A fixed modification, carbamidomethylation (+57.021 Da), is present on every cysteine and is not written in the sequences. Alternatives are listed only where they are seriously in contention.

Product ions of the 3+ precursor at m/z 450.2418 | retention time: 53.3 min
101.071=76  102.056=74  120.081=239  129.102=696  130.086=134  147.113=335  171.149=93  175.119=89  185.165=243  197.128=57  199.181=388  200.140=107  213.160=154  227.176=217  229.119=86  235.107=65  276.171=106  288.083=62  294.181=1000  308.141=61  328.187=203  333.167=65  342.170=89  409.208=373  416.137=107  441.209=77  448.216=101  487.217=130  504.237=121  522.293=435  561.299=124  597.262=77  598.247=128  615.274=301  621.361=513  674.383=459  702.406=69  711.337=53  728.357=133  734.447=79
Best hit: AKDGDQIVIDFK [firm]
Chemical formula: C60H97N15O20
Precursor mass error: +0.1 ppm
Matched intensity: 73%
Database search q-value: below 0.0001
Source protein: Trigger factor (tig, A1B0F4)
Protein's organism: Paracoccus denitrificans
Observed mass: 1347.704 Da
Residues the ladder does not order: A1-K2, D3-D5
Marked peaks:
ion	m/z
y_1	147.113
y_2	294.181
y_3	409.208
y_4	522.293
y_5	621.361
y_6	734.447
b_2	200.140
b_5	487.217
b_6	615.274
b_6++	308.141
b_7	728.357
y_1-H2O	129.102
y_1-NH3	130.086
y_2-H2O	276.171
b_5-H2O++	235.107
b_6-H2O	597.262
b_6-NH3	598.247
b_7-NH3	711.337
internal IV-CO	185.165
internal IV	213.160
internal ID	229.119
internal DGD	288.083
internal VID	328.187
immonium Q	101.071
immonium F	120.081

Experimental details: Taxonomy: Paracoccus denitrificans PD1222. Mid-exponential cells in minimal medium with succinate or glycolate; SDS lysis with heat and sonication, TCEP reduction, iodoacetamide alkylation, SP3 cleanup, trypsin digestion, C18 desalting; LC-MS/MS on Q Exactive. The sample: strain: PD1222; material: cells; time: mid-exponential phase; extract: SDS lysate, tryptic peptides (SP3). Digestion: trypsin. Spectra from Q Exactive.